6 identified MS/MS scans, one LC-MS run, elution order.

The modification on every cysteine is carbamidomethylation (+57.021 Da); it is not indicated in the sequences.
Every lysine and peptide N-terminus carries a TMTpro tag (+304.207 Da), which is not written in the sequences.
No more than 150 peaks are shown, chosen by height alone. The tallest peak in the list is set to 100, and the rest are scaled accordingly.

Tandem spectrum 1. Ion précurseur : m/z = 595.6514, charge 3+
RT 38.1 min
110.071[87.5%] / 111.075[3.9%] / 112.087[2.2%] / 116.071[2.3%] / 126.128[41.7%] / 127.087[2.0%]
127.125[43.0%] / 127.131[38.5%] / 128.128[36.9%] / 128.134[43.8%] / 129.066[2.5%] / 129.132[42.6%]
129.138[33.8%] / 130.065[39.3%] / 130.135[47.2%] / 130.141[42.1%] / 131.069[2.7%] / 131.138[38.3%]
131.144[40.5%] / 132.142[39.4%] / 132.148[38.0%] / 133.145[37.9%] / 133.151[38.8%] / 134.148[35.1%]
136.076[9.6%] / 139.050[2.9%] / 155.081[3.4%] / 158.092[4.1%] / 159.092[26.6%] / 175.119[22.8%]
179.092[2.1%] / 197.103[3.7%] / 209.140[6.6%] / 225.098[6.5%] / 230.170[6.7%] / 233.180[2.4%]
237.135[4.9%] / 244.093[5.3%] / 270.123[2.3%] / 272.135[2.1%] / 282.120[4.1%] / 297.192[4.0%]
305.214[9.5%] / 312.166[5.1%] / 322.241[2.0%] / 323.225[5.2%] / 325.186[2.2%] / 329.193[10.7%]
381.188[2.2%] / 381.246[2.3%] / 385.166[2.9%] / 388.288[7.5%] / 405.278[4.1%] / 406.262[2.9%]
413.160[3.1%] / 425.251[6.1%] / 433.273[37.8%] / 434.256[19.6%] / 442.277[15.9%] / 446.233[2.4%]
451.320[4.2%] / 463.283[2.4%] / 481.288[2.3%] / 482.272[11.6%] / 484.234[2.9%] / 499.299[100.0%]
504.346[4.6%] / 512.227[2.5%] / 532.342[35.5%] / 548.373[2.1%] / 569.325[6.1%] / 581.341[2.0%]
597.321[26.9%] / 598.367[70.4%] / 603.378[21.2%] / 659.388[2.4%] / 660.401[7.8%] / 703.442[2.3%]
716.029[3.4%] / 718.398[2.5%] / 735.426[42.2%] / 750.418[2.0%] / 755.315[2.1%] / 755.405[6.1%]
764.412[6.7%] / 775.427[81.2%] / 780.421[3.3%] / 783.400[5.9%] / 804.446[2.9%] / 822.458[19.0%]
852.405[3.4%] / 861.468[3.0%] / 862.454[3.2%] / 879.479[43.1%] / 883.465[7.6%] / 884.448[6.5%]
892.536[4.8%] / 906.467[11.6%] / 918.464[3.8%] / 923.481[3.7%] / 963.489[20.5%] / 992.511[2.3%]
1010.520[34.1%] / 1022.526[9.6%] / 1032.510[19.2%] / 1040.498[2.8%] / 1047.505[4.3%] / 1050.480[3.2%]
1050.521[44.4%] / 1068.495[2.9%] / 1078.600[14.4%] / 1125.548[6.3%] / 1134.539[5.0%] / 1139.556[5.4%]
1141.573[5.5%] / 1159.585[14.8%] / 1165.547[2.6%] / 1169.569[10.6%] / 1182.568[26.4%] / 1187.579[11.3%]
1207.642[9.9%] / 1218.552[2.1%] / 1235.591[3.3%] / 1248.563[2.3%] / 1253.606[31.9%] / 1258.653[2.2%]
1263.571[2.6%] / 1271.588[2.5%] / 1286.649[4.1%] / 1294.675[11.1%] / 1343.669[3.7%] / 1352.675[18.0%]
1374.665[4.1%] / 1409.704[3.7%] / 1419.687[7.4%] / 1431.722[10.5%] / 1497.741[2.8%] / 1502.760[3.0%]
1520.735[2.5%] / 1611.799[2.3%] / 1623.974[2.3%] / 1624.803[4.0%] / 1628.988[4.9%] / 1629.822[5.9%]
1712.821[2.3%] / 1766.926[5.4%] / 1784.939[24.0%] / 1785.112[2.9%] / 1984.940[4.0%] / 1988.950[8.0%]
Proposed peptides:
- QVAGDMGSHVGPGIR (0.99)
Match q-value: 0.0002; Organism: Rattus norvegicus
Annotation:
  175.119 y1
  442.277 y4
  499.299 y5
  598.367 y6
  735.426 y7
  822.458 y8
  879.479 y9
  1010.520 y10
  1125.548 y11
  1182.568 y12
  1253.606 y13
  1352.675 y14
  433.273 b1
  532.342 b2
  603.378 b3
  660.401 b4
  775.427 b5
  906.467 b6
  963.489 b7
  1050.521 b8
  1187.579 b9
  1286.649 b10
  1343.669 b11
  1497.741 b13
  158.092 y1-NH3
  425.251 y4-NH3
  482.272 y5-NH3
  581.341 y6-NH3
  718.398 y7-NH3
  804.446 y8-H2O
  861.468 y9-H2O
  862.454 y9-NH3
  992.511 y10-H2O
  1165.547 y12-NH3
  1235.591 y13-H2O
  1032.510 b8-H2O
  1169.569 b9-H2O
  405.278 a1
  504.346 a2
  1022.526 a8
  1159.585 a9
  1258.653 a10
  1784.939 prec
  127.087 int(GP-CO)
  129.066 int(AG)
  155.081 int(GP)
  197.103 int(SH-CO)
  209.140 int(HV-CO)
  225.098 int(SH)
  237.135 int(HV)
  244.093 int(AGD)
  282.120 int(GSH)
  325.186 int(GPGI)
  381.188 int(GSHV)
  413.160 int(MGSH)
  110.071 imm(H)
  112.087 imm(R-NH3)
  305.214 intact tag
  126.128 reporter ion
  127.125 reporter ion
  127.131 reporter ion
  128.128 reporter ion
  128.134 reporter ion
  129.132 reporter ion
  129.138 reporter ion
  130.135 reporter ion
  130.141 reporter ion
  131.138 reporter ion
  131.144 reporter ion
  132.142 reporter ion
  132.148 reporter ion
  133.145 reporter ion
  133.151 reporter ion
  134.148 reporter ion
  111.075 imm(H) isotope

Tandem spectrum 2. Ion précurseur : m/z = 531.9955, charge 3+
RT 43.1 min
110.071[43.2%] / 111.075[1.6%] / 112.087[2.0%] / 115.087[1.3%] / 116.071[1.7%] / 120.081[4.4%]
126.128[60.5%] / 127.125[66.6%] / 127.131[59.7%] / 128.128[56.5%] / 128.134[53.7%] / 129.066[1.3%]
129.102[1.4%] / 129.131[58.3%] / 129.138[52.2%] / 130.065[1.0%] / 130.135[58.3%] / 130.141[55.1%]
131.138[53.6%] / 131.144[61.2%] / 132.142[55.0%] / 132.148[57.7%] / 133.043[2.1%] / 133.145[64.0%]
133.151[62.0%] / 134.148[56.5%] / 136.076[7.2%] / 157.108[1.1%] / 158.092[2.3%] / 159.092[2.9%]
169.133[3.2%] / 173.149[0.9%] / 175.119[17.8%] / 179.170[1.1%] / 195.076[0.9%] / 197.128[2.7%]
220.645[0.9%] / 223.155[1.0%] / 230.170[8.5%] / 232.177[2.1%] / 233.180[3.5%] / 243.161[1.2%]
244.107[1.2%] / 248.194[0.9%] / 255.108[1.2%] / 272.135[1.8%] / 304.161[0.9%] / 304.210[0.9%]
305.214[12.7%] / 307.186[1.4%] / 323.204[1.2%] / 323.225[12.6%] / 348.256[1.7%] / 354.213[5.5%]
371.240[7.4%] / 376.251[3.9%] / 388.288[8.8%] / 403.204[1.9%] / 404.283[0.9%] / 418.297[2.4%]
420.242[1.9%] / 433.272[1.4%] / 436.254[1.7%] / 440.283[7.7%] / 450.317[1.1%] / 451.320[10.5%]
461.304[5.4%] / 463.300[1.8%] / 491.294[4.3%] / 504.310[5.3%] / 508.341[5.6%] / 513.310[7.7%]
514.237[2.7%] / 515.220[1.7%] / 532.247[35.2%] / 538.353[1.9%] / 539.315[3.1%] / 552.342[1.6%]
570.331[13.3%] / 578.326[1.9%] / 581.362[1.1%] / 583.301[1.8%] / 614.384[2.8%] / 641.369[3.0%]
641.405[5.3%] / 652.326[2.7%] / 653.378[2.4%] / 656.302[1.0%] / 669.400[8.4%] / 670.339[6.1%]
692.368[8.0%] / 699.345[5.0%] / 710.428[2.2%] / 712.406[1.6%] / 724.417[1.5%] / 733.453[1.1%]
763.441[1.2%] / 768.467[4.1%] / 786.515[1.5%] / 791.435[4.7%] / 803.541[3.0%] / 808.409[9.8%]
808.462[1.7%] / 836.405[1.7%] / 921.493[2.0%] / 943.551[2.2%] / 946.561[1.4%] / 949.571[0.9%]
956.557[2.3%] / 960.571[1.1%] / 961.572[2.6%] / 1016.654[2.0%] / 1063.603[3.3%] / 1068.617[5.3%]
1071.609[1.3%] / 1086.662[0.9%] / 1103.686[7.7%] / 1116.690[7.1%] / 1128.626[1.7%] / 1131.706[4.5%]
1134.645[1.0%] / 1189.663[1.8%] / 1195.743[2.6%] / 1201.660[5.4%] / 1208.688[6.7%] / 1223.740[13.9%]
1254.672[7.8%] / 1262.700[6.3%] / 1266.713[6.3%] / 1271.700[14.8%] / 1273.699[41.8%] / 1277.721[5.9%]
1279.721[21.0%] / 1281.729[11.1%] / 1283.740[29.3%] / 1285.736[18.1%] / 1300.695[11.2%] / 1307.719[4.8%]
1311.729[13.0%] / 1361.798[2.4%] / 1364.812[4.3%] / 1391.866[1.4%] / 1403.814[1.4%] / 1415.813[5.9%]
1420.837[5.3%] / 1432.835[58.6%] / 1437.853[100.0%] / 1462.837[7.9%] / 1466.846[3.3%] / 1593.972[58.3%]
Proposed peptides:
- WSNVKPVR (0.90)
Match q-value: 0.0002; Organism: Rattus norvegicus
Annotation:
  175.119 y1
  371.240 y3
  803.541 y4
  1016.654 y6
  1103.686 y7
  552.342 y7^2
  491.294 b1
  578.326 b2
  692.368 b3
  791.435 b4
  1223.740 b5
  710.428 b7^2
  157.108 y1-H2O
  158.092 y1-NH3
  354.213 y3-NH3
  786.515 y4-NH3
  1086.662 y7-NH3
  463.300 a1
  763.441 a4
  1195.743 a5
  1593.972 prec
  112.087 imm(R-NH3)
  159.092 imm(W)
  305.214 intact tag
  126.128 reporter ion
  127.125 reporter ion
  127.131 reporter ion
  128.128 reporter ion
  128.134 reporter ion
  129.131 reporter ion
  129.138 reporter ion
  130.135 reporter ion
  130.141 reporter ion
  131.138 reporter ion
  131.144 reporter ion
  132.142 reporter ion
  132.148 reporter ion
  133.145 reporter ion
  133.151 reporter ion
  134.148 reporter ion

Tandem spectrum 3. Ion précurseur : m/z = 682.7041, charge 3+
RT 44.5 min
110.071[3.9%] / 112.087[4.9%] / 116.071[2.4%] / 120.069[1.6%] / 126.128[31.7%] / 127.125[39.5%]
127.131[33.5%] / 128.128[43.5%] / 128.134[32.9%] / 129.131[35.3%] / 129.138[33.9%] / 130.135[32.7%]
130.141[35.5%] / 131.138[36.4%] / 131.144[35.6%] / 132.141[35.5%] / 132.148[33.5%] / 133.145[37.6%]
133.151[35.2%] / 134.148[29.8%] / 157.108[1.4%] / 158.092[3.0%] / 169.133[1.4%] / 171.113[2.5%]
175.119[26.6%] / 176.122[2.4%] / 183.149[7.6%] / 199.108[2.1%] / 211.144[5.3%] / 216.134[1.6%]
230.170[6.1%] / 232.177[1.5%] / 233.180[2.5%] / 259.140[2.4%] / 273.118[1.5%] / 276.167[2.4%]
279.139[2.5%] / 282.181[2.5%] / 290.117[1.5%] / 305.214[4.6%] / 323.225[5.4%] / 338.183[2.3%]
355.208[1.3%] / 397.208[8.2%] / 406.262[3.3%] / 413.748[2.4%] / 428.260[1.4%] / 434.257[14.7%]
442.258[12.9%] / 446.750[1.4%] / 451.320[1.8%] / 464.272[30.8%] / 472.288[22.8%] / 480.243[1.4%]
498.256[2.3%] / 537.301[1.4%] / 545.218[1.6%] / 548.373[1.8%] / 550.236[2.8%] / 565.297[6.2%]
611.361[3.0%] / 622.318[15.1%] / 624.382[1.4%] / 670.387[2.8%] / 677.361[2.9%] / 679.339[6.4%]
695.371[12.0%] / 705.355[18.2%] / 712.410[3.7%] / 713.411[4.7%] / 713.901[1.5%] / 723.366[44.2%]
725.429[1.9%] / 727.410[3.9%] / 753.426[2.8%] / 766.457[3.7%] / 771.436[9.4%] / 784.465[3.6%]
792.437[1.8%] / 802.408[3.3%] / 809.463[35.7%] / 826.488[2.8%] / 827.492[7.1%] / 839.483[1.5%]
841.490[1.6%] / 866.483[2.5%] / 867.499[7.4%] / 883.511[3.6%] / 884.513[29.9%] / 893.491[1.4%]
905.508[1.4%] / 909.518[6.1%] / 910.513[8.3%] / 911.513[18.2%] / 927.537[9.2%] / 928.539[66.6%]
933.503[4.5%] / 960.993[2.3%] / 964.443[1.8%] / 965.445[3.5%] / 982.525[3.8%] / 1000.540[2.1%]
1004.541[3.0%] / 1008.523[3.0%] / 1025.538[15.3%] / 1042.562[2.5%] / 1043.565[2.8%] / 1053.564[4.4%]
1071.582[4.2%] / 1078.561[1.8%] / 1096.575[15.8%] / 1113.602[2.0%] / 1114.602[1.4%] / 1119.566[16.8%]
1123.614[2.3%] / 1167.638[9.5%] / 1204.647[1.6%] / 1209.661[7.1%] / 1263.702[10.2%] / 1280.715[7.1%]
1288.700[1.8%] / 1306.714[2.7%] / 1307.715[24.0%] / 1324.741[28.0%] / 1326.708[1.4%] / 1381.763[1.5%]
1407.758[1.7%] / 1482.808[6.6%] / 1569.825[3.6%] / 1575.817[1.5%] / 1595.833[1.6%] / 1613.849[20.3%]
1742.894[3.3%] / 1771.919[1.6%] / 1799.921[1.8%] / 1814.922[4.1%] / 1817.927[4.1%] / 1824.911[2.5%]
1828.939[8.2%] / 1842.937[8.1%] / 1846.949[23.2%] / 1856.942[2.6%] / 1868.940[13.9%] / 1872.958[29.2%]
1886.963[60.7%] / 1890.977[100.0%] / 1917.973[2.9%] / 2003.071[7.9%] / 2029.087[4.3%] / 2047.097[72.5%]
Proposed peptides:
- EMGTPLADTPTRPVTR (0.99)
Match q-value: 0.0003; Organism: Rattus norvegicus
Annotation:
  175.119 y1
  276.167 y2
  472.288 y4
  826.488 y7
  413.748 y7^2
  927.537 y8
  464.272 y8^2
  1042.562 y9
  1113.602 y10
  434.257 b1
  565.297 b2
  622.318 b3
  723.366 b4
  933.503 b6
  1004.541 b7
  1119.566 b8
  157.108 y1-H2O
  158.092 y1-NH3
  259.140 y2-NH3
  611.361 y5-NH3
  712.410 y6-NH3
  809.463 y7-NH3
  909.518 y8-H2O
  910.513 y8-NH3
  1025.538 y9-NH3
  1096.575 y10-NH3
  1209.661 y11-NH3
  1306.714 y12-NH3
  1407.758 y13-NH3
  1595.833 y15-NH3
  705.355 b4-H2O
  802.408 b5-H2O
  406.262 a1
  537.301 a2
  695.371 a4
  905.508 a6
  282.181 int(PLA)
  290.117 int(MGT)
  355.208 int(PTR)
  397.208 int(PLAD)
  498.256 int(PLADT)
  112.087 imm(R-NH3)
  305.214 intact tag
  126.128 reporter ion
  127.125 reporter ion
  127.131 reporter ion
  128.128 reporter ion
  128.134 reporter ion
  129.131 reporter ion
  129.138 reporter ion
  130.135 reporter ion
  130.141 reporter ion
  131.138 reporter ion
  131.144 reporter ion
  132.141 reporter ion
  132.148 reporter ion
  133.145 reporter ion
  133.151 reporter ion
  134.148 reporter ion
  176.122 y1 isotope
  1043.565 y9 isotope
  1114.602 y10 isotope

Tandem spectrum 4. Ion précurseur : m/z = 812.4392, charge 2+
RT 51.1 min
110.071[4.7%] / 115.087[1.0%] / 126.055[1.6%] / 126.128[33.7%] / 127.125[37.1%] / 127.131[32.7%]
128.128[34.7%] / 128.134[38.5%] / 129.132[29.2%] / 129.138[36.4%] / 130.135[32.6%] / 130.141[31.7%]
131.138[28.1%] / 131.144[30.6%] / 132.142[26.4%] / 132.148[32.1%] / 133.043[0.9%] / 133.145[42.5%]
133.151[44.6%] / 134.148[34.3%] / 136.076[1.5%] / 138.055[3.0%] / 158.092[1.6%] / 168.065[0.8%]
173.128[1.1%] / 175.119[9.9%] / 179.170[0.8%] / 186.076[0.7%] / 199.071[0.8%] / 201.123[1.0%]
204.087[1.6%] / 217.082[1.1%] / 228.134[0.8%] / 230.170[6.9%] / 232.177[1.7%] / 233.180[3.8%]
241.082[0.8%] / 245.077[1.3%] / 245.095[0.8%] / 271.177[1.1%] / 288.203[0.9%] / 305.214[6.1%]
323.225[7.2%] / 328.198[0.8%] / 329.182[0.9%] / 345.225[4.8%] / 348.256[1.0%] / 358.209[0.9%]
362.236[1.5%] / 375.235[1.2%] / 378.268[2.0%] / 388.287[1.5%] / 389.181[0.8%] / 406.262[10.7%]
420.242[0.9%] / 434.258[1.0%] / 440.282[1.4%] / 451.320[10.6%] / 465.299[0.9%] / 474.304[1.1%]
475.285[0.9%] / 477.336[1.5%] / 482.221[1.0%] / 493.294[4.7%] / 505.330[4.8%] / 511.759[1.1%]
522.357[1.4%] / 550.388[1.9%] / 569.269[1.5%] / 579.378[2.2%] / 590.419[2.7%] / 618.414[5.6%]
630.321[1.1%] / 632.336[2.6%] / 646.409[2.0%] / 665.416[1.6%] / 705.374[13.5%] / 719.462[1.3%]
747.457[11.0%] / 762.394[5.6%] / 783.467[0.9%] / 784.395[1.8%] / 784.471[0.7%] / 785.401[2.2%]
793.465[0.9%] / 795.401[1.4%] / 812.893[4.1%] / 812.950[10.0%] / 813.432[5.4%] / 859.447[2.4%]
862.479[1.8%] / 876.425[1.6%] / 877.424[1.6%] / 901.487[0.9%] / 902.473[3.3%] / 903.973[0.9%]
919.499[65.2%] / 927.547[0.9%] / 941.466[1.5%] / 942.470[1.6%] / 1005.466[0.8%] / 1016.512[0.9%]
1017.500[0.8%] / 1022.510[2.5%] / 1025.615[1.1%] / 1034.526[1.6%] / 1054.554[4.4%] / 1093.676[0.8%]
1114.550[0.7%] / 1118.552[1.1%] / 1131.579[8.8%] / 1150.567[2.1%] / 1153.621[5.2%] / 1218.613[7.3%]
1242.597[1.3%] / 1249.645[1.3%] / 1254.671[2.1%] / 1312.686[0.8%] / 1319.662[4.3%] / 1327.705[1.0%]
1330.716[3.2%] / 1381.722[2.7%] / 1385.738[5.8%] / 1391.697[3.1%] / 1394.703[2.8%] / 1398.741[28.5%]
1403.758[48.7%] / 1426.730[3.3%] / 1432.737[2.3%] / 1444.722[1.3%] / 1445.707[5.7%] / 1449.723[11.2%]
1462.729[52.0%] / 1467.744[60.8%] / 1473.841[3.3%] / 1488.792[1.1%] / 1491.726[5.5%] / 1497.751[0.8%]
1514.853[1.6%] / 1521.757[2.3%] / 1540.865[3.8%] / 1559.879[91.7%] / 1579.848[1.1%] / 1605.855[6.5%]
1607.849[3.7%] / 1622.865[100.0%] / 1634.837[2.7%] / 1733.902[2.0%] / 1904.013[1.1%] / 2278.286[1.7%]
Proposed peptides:
- TSPDGPYQVSLR (0.99)
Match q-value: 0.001; Organism: Rattus norvegicus
Annotation:
  175.119 y1
  288.203 y2
  375.235 y3
  474.304 y4
  862.479 y7
  919.499 y8
  1034.526 y9
  1131.579 y10
  1218.613 y11
  406.262 b1
  493.294 b2
  705.374 b4
  762.394 b5
  859.447 b6
  1022.510 b7
  1150.567 b8
  1249.645 b9
  158.092 y1-NH3
  271.177 y2-NH3
  358.209 y3-NH3
  901.487 y8-H2O
  902.473 y8-NH3
  1016.512 y9-H2O
  1017.500 y9-NH3
  1114.550 y10-NH3
  475.285 b2-H2O
  1432.737 b11-NH3
  378.268 a1
  465.299 a2
  389.181 int(PYQ)
  136.076 imm(Y)
  305.214 intact tag
  126.128 reporter ion
  127.125 reporter ion
  127.131 reporter ion
  128.128 reporter ion
  128.134 reporter ion
  129.132 reporter ion
  129.138 reporter ion
  130.135 reporter ion
  130.141 reporter ion
  131.138 reporter ion
  131.144 reporter ion
  132.142 reporter ion
  132.148 reporter ion
  133.145 reporter ion
  133.151 reporter ion
  134.148 reporter ion

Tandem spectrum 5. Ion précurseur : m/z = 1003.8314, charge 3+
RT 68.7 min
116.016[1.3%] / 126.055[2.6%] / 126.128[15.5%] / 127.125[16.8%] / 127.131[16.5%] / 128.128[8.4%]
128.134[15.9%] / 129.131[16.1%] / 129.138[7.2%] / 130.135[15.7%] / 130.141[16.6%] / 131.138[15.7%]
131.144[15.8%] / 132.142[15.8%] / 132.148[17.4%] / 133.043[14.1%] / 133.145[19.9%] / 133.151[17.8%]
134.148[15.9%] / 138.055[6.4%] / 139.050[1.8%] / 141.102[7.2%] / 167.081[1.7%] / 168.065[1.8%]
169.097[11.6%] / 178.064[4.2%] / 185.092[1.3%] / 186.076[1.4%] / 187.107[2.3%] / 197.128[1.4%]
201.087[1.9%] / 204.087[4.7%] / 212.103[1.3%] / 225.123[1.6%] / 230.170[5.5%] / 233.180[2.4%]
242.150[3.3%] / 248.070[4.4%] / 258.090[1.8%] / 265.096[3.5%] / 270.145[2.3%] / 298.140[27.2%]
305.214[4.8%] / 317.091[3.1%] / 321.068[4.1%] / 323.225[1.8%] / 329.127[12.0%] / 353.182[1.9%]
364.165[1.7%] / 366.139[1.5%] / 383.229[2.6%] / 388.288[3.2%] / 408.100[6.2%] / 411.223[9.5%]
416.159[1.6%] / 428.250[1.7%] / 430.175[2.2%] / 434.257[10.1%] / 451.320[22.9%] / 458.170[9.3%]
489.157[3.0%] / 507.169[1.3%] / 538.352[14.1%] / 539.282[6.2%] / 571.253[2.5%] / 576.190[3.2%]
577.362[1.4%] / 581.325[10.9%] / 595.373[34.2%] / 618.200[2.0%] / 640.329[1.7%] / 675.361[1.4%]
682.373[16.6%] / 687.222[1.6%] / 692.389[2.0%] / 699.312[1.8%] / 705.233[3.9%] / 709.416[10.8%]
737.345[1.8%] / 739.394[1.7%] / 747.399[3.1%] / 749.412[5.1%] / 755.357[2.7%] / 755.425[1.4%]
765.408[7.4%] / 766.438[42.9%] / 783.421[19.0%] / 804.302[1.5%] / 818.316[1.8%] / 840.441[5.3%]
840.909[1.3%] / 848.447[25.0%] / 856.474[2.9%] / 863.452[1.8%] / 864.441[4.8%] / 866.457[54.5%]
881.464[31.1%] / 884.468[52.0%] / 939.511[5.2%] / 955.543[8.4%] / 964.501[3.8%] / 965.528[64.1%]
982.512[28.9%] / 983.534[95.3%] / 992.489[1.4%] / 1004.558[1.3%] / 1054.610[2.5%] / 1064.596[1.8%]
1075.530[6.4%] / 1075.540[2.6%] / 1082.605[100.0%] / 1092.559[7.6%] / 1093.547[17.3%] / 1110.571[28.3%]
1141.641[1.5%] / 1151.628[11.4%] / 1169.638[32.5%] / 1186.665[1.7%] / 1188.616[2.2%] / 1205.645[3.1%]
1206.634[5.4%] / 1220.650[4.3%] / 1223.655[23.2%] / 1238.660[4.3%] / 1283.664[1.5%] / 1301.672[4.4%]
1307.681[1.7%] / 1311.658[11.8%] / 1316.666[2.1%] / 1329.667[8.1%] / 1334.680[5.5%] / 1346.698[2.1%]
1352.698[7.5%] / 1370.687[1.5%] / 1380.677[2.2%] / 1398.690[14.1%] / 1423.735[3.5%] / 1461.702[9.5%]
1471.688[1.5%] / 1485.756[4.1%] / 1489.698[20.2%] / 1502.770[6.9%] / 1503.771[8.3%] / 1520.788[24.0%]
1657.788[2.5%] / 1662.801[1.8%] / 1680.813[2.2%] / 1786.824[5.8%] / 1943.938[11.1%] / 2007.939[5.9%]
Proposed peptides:
- EFTTTVVSCCPAELQTDGNGSK (0.99)
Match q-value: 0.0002; Organism: Rattus norvegicus
Annotation:
  451.320 y1
  538.352 y2
  595.373 y3
  709.416 y4
  766.438 y5
  881.464 y6
  982.512 y7
  1110.571 y8
  1223.655 y9
  1352.698 y10
  1423.735 y11
  1520.788 y12
  1680.813 y13
  840.909 y13^2
  434.257 b1
  581.325 b2
  682.373 b3
  783.421 b4
  884.468 b5
  983.534 b6
  1082.605 b7
  1169.638 b8
  1329.667 b9
  1489.698 b10
  1657.788 b12
  1786.824 b13
  577.362 y3-H2O
  692.389 y4-NH3
  749.412 y5-NH3
  863.452 y6-H2O
  864.441 y6-NH3
  964.501 y7-H2O
  1092.559 y8-H2O
  1093.547 y8-NH3
  1205.645 y9-H2O
  1206.634 y9-NH3
  1334.680 y10-H2O
  1502.770 y12-H2O
  1503.771 y12-NH3
  1662.801 y13-H2O
  765.408 b4-H2O
  866.457 b5-H2O
  965.528 b6-H2O
  1064.596 b7-H2O
  1151.628 b8-H2O
  1311.658 b9-H2O
  1471.688 b10-H2O
  755.425 a4
  856.474 a5
  955.543 a6
  1054.610 a7
  1141.641 a8
  1301.672 a9
  1461.702 a10
  141.102 int(PA-CO)
  169.097 int(PA)
  187.107 int(VS)
  201.087 int(AE)
  242.150 int(LQ)
  248.070 int(SC)
  258.090 int(CP)
  298.140 int(PAE)
  321.068 int(CC)
  329.127 int(CPA)
  408.100 int(SCC)
  411.223 int(PAEL)
  458.170 int(CPAE)
  489.157 int(CCPA)
  507.169 int(VSCC)
  539.282 int(PAELQ)
  640.329 int(PAELQT)
  133.043 imm(C(cam))
  305.214 intact tag
  126.128 reporter ion
  127.125 reporter ion
  127.131 reporter ion
  128.128 reporter ion
  128.134 reporter ion
  129.131 reporter ion
  129.138 reporter ion
  130.135 reporter ion
  130.141 reporter ion
  131.138 reporter ion
  131.144 reporter ion
  132.142 reporter ion
  132.148 reporter ion
  133.145 reporter ion
  133.151 reporter ion
  134.148 reporter ion

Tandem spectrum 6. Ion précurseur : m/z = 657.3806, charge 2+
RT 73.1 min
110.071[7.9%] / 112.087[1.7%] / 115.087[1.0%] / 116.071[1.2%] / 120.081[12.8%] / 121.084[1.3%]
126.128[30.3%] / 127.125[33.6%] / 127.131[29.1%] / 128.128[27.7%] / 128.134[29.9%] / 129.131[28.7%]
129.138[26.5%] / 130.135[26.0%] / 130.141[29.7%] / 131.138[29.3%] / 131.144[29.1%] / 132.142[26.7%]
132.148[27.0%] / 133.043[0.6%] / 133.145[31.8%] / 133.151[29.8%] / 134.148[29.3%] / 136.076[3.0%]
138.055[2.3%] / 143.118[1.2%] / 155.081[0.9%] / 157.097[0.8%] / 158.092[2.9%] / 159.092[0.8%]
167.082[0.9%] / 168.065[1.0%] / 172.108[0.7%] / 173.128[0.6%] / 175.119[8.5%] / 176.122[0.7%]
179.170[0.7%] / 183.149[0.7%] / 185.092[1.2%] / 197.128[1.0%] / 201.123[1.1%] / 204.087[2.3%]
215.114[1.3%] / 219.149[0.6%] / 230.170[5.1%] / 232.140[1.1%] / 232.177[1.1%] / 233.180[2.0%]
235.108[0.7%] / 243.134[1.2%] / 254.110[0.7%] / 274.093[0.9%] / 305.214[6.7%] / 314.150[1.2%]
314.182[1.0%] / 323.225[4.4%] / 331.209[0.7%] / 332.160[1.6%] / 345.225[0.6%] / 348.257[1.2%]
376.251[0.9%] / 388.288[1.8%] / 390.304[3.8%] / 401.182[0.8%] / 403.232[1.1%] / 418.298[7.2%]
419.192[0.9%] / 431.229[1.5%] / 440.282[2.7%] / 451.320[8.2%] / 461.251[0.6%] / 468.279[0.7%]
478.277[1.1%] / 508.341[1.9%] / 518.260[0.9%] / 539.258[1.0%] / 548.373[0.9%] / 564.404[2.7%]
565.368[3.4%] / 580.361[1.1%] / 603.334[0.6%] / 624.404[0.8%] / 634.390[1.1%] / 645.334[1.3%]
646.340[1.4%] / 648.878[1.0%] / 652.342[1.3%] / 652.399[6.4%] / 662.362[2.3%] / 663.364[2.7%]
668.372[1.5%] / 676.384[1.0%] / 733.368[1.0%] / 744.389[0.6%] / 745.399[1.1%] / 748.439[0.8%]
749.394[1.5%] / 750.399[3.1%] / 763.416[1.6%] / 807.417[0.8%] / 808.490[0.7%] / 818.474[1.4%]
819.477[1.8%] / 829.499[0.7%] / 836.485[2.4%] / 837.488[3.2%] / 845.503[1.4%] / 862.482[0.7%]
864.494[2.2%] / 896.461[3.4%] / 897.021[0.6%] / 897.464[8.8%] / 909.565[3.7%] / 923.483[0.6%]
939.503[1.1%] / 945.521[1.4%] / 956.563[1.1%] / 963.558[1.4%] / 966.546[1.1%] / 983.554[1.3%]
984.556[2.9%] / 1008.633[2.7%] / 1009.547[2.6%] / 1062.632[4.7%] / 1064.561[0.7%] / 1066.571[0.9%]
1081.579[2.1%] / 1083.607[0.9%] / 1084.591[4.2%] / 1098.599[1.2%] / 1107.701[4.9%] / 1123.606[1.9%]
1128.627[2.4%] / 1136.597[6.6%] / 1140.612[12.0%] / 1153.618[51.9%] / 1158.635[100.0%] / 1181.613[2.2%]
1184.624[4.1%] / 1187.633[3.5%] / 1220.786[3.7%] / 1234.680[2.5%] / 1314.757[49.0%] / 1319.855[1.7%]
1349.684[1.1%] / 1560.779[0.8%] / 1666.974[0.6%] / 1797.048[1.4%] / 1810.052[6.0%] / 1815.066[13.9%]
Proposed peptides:
- IFSPSFVGR (0.90)
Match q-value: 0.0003; Organism: Rattus norvegicus
Annotation:
  175.119 y1
  232.140 y2
  331.209 y3
  478.277 y4
  662.362 y6
  749.394 y7
  896.461 y8
  418.298 b1
  565.368 b2
  652.399 b3
  836.485 b5
  983.554 b6
  158.092 y1-NH3
  215.114 y2-NH3
  314.182 y3-NH3
  461.251 y4-NH3
  645.334 y6-NH3
  634.390 b3-H2O
  818.474 b5-H2O
  390.304 a1
  624.404 a3
  808.490 a5
  112.087 imm(R-NH3)
  120.081 imm(F)
  305.214 intact tag
  126.128 reporter ion
  127.125 reporter ion
  127.131 reporter ion
  128.128 reporter ion
  128.134 reporter ion
  129.131 reporter ion
  129.138 reporter ion
  130.135 reporter ion
  130.141 reporter ion
  131.138 reporter ion
  131.144 reporter ion
  132.142 reporter ion
  132.148 reporter ion
  133.145 reporter ion
  133.151 reporter ion
  134.148 reporter ion
  121.084 imm(F) isotope
  176.122 y1 isotope

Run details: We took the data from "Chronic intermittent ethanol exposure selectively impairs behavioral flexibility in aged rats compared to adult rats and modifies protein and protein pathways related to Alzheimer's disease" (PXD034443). The sample derives from Rattus norvegicus. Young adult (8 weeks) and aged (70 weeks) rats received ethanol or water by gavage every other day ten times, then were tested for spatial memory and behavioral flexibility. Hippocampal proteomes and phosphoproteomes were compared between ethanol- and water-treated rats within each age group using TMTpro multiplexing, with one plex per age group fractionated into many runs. Enzymatic digestion was performed using trypsin. The experiment used Q Exactive HF as its mass spectrometer.